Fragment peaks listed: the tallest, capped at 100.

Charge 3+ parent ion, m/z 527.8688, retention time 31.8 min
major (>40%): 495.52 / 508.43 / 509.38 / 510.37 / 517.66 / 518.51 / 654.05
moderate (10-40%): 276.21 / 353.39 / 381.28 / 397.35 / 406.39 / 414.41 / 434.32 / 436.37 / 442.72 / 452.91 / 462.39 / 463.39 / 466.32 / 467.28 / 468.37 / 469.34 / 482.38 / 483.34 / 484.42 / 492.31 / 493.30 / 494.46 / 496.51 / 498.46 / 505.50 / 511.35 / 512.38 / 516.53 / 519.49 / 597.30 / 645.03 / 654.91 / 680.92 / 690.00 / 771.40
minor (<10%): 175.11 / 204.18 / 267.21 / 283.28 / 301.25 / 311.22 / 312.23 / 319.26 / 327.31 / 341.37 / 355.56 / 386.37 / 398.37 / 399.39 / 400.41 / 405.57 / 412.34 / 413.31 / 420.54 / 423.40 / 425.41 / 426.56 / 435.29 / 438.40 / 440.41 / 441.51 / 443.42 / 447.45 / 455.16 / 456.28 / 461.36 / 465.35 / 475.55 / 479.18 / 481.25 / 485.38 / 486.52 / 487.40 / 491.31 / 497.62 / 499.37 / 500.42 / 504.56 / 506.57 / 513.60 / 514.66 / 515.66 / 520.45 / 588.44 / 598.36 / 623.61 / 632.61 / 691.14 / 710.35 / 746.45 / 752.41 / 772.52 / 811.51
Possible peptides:
* C(cam)DPHEATC(pam)YDDGK - 90%
PTMs: carbamidomethylation on C1 and propionamide on C8; Calculated monoisotopic mass: 1580.5872 Da; Error: -1.6 ppm; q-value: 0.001; Species: Homo sapiens; Observed mass: 1580.585 Da; Order taken from the database: C1-D2, P3-A6, G12-K13
Matched peaks: 204.18 = y2 | 276.21 = b2 | 319.26 = y3 | 355.56 = b6(2+) | 386.37 = y6(2+) | 406.39 = b7(2+) | 434.32 = y4 | 436.37 = y11(3+) or y7(2+) | 493.30 = b8(2+) | 597.30 = y5 | 598.36 = y5+i | 654.05 = y11(2+) | 690.00 = b11(2+) | 710.35 = b6 | 771.40 = y6 | 772.52 = y6+i

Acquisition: Sample from Homo sapiens. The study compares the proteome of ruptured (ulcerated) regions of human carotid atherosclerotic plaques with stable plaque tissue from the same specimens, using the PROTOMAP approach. Sample conditions: material: carotid atherosclerotic plaque tissue; clinical group: carotid atherosclerosis; method: SDS-PAGE in-gel tryptic digest, label-free LC-MS/MS; fraction: gel band 2. Protein digestion was performed with trypsin. Acquired with CID fragmentation. Low-resolution MS/MS; allow 0.5 m/z on fragment masses.